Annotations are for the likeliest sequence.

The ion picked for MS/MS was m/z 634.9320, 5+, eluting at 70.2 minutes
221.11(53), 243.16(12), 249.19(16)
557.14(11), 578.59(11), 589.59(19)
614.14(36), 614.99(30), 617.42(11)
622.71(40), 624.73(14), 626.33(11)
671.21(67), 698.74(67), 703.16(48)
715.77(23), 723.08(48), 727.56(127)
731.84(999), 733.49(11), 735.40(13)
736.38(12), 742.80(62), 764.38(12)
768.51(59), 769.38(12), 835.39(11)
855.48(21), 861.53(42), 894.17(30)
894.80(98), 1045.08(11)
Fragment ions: 894.17 y23(3+), 221.11 a2
Likeliest peptide: TFNQVEVKPEM(ox)IGHYLGEFSITYKPVK
How sure: 0.60
Precursor neutral mass: 3169.624 Da

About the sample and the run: The analysed material came from Magallana gigas. Experimental condition: material: gill mitochondria. Peptides were produced with trypsin as the protease. Spectra were acquired by CID fragmentation. Fragment m/z values are accurate only to about 0.5.